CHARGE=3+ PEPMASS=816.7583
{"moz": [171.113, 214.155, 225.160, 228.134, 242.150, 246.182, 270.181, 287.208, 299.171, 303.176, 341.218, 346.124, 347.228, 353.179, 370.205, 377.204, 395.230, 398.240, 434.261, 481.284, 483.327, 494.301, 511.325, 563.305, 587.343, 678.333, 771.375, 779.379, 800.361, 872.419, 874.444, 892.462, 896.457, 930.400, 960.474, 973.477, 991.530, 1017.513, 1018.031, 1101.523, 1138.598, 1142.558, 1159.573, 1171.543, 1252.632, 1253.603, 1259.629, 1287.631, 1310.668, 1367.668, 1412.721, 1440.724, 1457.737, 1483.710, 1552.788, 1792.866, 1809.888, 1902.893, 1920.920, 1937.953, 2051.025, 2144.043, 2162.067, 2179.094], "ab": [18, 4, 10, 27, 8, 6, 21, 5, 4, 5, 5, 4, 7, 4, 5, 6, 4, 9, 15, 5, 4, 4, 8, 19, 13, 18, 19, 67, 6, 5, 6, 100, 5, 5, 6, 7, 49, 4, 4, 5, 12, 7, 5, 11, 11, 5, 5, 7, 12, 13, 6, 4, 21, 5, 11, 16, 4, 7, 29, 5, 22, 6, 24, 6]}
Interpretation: GLVQLQQEK[Carbamidomethyl]DNFVITDESTVK
Estimated probability: 80%
Close rivals: GLVQLQQE[Carbamidomethyl]KDNFVITDESTVK, probability 10%
Observed mass: 2447.253 Da
Fragment annotation, assuming the first: 171.113 b2, 214.155 int. QL-CO, 228.134 int. VQ, 242.150 int. QL, 246.182 y2, 270.181 b3, 341.218 int. LVQ, 346.124 int. TDE, 347.228 y3, 398.240 b4, 434.261 y4, 483.327 a5, 494.301 b5-NH3, 511.325 b5, 563.305 y5, 678.333 y6, 779.379 y7, 874.444 y8-H2O, 892.462 y8, 960.474 y16-H2O^2, 991.530 y9, 1017.513 y17-NH3^2, 1138.598 y10, 1252.632 y11, 1310.668 b11, 1367.668 y12, 1440.724 b12-NH3, 1457.737 b12, 1552.788 y13, 1792.866 y15-NH3, 1809.888 y15, 1920.920 y16-NH3, 1937.953 y16, 2051.025 y17, 2162.067 y18-NH3, 2179.094 y18

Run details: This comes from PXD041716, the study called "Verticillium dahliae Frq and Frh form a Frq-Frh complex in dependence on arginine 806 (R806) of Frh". The sample derives from Verticillium dahliae JR2. Sample conditions: strain: JR2; material: mycelium; medium: simulated xylem medium; time: 2 days; extract: GFP pull-down eluate. Digested with trypsin. Analysis was carried out on Q Exactive HF. Fragment peaks have been charge-reduced to 1+ wherever their charge could be determined.